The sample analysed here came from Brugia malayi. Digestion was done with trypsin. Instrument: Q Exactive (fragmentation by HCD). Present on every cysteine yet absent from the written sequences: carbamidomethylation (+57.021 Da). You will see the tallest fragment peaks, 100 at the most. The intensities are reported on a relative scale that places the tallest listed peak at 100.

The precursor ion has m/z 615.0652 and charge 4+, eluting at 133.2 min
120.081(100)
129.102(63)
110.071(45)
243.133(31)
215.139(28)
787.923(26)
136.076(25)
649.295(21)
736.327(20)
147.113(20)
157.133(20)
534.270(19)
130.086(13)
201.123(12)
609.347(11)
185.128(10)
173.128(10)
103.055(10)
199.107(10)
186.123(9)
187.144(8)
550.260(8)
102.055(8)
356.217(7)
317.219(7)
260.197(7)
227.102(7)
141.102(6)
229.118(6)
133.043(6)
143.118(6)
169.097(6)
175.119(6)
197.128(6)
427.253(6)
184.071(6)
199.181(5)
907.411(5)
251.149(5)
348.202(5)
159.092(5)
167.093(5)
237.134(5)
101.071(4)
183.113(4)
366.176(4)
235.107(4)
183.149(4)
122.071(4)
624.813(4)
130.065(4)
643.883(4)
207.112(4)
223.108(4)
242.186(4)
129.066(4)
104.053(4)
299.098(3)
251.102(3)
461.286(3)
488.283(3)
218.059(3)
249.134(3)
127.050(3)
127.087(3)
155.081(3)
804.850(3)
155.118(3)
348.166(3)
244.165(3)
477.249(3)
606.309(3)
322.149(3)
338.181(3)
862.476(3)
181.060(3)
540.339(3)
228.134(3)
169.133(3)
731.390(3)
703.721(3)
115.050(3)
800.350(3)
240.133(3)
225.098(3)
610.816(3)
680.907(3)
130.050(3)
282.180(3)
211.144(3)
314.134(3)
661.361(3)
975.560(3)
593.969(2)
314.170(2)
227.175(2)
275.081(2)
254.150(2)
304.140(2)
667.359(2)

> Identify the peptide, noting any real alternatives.
1. LEIALKPSHLDIEDFSDGCGLK 99%

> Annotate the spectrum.
102.055	immonium E
110.071	immonium H
120.081	immonium F
129.102	y1-H2O
130.086	y1-NH3
133.043	immonium C(cam)
147.113	y1
157.133	internal IA-CO
185.128	internal IA
201.123	internal LD-CO
207.112	internal FS-CO
215.139	a2
218.059	internal GC
225.098	internal SH
229.118	internal LD
235.107	internal FS
242.186	y2-H2O
243.133	b2
251.149	internal HL
260.197	y2
275.081	internal GCG
304.140	internal PSH-H2O
314.170	internal EIA
317.219	y3
322.149	internal PSH
338.181	internal SHL
356.217	b3
366.176	internal HLD
427.253	b4
477.249	y4
534.270	y5
540.339	b5
550.260	internal PSHLD
609.347	b11 2+
649.295	y6
736.327	y7
787.923	b14 2+

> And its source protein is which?
Bm5749 (Bm5749, A0A0I9N866), residues 48 to 69.

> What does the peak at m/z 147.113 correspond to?
It is y1 at m/z 147.113: the last residue (K), charge 1+.